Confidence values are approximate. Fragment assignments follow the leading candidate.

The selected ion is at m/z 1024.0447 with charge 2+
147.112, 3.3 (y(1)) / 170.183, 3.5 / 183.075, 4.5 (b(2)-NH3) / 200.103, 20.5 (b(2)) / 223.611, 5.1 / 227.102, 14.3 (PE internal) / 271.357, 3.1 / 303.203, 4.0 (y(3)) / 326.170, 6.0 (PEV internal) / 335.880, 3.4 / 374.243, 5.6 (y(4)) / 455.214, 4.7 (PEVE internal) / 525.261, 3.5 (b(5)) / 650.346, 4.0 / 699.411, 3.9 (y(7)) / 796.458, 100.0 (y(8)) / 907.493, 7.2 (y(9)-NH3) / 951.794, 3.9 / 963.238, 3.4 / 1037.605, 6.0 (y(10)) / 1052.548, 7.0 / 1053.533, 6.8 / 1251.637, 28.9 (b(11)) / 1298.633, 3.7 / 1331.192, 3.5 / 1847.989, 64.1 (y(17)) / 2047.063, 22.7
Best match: AQPEVENNKIQPPEVAGVK, probability 90%
Molecular formula: C89H147N25O30 | Calculated mass: 2046.0746 Da | Mass error: +0.1 ppm | Bonds covered: 8 of 18 | From protein: Iron-sulfur cluster carrier protein (NVIE_003770, A0A060HCV6) | Protein positions: 148-166 | Taxon: Nitrososphaera viennensis | Order not fixed by the main ion series: A1-Q2, P3-V5, E6-K9, I10-Q11, P13-V15, G17-V18

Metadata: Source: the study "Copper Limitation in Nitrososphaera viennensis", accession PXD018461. Material from Nitrososphaera viennensis EN76 was analysed. Conditions of this sample: strain: EN76; material: cells; treatment: copper limitation (TETA chelator); time: 13 days; extract: TRIzol protein extract. Digestion protease: trypsin. Instrument of acquisition: Q Exactive Plus. Fragment peaks have been charge-reduced to 1+ wherever their charge could be determined.